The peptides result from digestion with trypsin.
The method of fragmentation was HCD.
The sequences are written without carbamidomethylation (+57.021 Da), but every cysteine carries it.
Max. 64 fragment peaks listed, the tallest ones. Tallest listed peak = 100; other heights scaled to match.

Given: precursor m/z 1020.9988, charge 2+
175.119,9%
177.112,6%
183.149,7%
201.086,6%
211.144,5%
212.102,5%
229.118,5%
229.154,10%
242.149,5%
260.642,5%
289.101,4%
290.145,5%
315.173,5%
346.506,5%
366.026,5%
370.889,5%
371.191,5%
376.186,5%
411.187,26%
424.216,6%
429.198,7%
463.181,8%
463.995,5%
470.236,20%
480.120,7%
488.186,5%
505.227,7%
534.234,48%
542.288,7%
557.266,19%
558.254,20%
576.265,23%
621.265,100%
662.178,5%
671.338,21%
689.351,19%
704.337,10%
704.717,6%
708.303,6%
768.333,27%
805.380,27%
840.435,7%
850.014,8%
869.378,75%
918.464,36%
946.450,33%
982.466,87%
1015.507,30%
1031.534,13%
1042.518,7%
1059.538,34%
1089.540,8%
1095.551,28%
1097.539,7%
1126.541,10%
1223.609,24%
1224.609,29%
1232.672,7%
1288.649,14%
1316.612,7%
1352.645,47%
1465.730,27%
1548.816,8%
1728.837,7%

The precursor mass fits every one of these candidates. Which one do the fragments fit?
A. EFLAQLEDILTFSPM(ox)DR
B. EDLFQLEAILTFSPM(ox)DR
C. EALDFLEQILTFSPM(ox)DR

(C)

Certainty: very high, 99%
Ion assignments:
ion	m/z
y5+	621.265
y8+	982.466
y7+	869.378
y4+	534.234
y11+	1352.645
y8-CH4SO+	918.464
b9+	1059.538
b8+	946.450
y10+ iso1	1224.609
y9+	1095.551
y6+	768.333
y7-CH4SO+	805.380
y12+	1465.730
b4-H2O+	411.187
y10+	1223.609
b5+	576.265
b6-H2O+	671.338
b5-H2O+	558.254
y4-CH4SO+	470.236
y5-CH4SO+	557.266
b6+	689.351
y11-CH4SO+	1288.649
a9+	1031.534
y6-CH4SO+	704.337
y1+	175.119
b4+	429.198
internal-DFLE	505.227
b2+	201.086
internal-LDF	376.186
internal-LD	229.118
internal-LEQ	371.191
internal-QI	242.149
y2+	290.145